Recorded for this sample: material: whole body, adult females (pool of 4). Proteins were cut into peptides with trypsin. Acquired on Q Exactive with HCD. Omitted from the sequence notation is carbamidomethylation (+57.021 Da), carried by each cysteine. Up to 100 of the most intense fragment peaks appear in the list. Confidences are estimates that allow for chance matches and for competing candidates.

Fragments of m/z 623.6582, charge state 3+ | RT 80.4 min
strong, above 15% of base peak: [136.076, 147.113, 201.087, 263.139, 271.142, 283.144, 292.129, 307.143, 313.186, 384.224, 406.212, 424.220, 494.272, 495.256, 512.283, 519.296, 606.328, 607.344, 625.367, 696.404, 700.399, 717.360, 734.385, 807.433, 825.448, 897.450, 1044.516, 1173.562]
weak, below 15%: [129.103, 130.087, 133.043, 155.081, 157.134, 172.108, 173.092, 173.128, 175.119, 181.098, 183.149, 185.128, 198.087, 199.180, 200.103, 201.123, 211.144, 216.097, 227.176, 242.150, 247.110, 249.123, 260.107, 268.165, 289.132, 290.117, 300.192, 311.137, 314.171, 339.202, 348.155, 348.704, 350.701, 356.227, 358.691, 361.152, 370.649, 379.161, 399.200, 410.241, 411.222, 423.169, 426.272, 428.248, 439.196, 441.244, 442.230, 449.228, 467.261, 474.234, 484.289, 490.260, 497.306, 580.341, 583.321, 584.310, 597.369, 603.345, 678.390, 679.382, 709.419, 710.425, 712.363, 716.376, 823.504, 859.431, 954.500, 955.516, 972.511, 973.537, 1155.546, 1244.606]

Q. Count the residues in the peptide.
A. It has 17 residues.

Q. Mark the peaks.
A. 307.143: y(2) | 136.076: immonium Y | 606.328: y(5) | 897.450: y(7) | 512.283: b(6) | 734.385: y(6) | 406.212: y(3) | 625.367: b(7) | 495.256: b(6)-NH3 | 1044.516: y(8) | 201.087: int. AE | 424.220: b(5)-NH3 | 717.360: y(6)-NH3 | 825.448: b(9) | 384.224: b(4) | 283.144: int. FY-CO | 313.186: int. AALG | 147.113: y(1) | 696.404: b(8) | 494.272: b(6)-H2O | 292.129: int. YQ | 271.142: b(3) | 519.296: y(4) | 807.433: b(9)-H2O | 1173.562: y(9) | 201.123: int. SL | 133.043: immonium C(cam) | 130.087: y(1)-NH3 | 242.150: int. ALG | 200.103: b(2) | 289.132: y(2)-H2O | 173.128: int. SL-CO | 358.691: y(6)-H2O++ | 716.376: y(6)-H2O | 1244.606: y(10) | 129.103: y(1)-H2O | 679.382: b(8)-NH3 | 597.369: a(7) | 972.511: b(10) | 185.128: int. AL | 678.390: b(8)-H2O | 954.500: b(10)-H2O | 260.107: int. VC | 311.137: int. FY | 484.289: a(6) | 173.092: int. AE-CO | 356.227: a(4) | 441.244: b(5) | 314.171: int. IAE | 439.196: int. FYQ | 157.134: int. AL-CO | 449.228: y(7)++ | 198.087: int. QS-H2O | 172.108: a(2) | 348.155: int. AEF | 361.152: int. YQS-H2O | 1155.546: y(9)-H2O | 216.097: int. QS | 290.117: y(2)-NH3 | 300.192: int. SLV | 428.248: int. QSLV | 379.161: int. YQS

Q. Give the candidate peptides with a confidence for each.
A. QAALGAIAEFYQSLVCK
Reliability: very strong
Close rivals: none close

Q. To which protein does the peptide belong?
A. BRO1 domain-containing protein (PSYICH_LOCUS7960, A0A9P0CPY3), residues 85 to 101.

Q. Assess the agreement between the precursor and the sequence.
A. Error +1.4 ppm vs. calculated m/z 623.6573.

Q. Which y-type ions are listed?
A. y1, y2, y3, y4, y5, y6, y7, y8, y9 and y10.

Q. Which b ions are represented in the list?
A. b2, b3, b4, b5, b6, b7, b8, b9 and b10.